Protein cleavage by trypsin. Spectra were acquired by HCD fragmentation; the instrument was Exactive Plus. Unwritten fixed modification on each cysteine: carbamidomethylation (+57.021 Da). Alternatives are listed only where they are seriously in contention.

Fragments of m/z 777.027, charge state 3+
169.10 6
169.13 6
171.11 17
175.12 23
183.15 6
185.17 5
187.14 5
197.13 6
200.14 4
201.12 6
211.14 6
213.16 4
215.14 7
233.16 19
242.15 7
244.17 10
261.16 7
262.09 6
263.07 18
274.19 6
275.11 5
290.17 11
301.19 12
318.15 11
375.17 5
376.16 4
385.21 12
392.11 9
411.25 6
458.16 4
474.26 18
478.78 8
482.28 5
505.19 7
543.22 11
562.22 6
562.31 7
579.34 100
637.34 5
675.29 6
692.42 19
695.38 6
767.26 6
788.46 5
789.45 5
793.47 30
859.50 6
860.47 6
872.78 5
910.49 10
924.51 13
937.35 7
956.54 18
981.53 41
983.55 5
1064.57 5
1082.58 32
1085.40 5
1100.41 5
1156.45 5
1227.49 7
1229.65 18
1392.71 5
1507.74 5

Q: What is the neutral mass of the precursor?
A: From (m/z − 1.00728) × 3 we get 2328.059 Da.

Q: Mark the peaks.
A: {"169.10": "int. PA", "171.11": "b2", "175.12": "y1", "183.15": "int. LP-CO", "187.14": "int. TL-CO", "197.13": "int. TL-H2O", "211.14": "int. LP", "215.14": "int. TL", "263.07": "int. M(ox)D", "274.19": "y2", "290.17": "y5++", "318.15": "b3", "376.16": "int. LM(ox)D", "392.11": "int. M(ox)DE", "411.25": "y3", "482.28": "y4", "505.19": "int. M(ox)DEL", "562.22": "b5", "562.31": "y5-NH3", "579.34": "y5", "692.42": "y6", "793.47": "y7", "924.51": "y8", "981.53": "y9", "1064.57": "y10-H2O", "1082.58": "y10", "1229.65": "y11", "1392.71": "y12", "1507.74": "y13"}

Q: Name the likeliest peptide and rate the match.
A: AVM(ox)DELM(ox)DYFTGMTLPAHVR
Certainty: 0.99

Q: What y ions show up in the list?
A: y1, y2, y3, y4, y5, y6, y7, y8, y9, y10, y11, y12 and y13.